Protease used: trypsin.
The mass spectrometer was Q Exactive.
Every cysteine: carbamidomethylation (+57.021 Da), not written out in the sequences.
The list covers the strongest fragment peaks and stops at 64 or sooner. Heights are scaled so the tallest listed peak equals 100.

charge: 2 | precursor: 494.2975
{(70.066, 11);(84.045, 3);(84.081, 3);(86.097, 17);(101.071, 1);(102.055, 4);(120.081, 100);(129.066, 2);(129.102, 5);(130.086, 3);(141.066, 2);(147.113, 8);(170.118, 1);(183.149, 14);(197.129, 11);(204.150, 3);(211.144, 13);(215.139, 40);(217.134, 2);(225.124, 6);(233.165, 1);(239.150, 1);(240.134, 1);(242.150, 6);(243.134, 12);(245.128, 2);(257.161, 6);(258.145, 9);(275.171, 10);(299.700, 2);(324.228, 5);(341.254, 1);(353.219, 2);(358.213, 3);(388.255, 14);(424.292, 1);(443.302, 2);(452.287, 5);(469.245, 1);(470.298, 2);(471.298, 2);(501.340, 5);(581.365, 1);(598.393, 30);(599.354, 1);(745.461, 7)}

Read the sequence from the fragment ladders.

The precursor's neutral mass is 986.580 Da, given m/z 494.2975 and charge 2+.

y fragments, read from the C-terminus, starting with one water and one proton (19.018):
y1 147.113: +128.095 = K
y2 275.171: +128.058 = Q
y3 388.255: +113.084 = L/I
y4 501.340: +113.085 = L/I
y5 598.393: +97.053 = P
y6 745.461: +147.068 = F
From the end of the y ladder to the whole peptide (MH+): 242.13 = possibly E + L/I, or K + N

The steps fix <gap 242.13>FPLLQK, where a mass stands for residues that they leave open. I and L are not distinguished.

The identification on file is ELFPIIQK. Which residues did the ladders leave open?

242.13 = EL (calculated 242.127)
Calculated mass 986.580 Da; observed 986.580 Da.

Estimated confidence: 99%
Labelled peaks:
| m/z | ion |
|---|---|
| 120.08 | immonium F |
| 215.14 | a2 |
| 598.39 | y5 |
| 86.10 | immonium L/I |
| 388.26 | y3 |
| 183.15 | internal PI-CO |
| 211.14 | internal PI |
| 243.13 | b2 |
| 70.07 | immonium P |
| 275.17 | y2 |
| 258.15 | y2-NH3 |
| 147.11 | y1 |
| 745.46 | y6 |
| 257.16 | y2-H2O |
| 225.12 | b2-H2O |
| 242.15 | internal IQ |
| 501.34 | y4 |
| 452.29 | internal PIIQ |
| 324.23 | internal PII |
| 129.10 | y1-H2O |
| 102.06 | a1 |
| 358.21 | internal LFP |
| 130.09 | y1-NH3 |
| 84.05 | immonium E-H2O |
| 84.08 | immonium K-NH3 |
| 299.70 | y5++ |
| 217.13 | internal FP-CO |
| 471.30 | internal LFPI |
| 245.13 | internal FP |
| 101.07 | immonium Q |
| 581.37 | y5-NH3 |
| 469.25 | b4-H2O |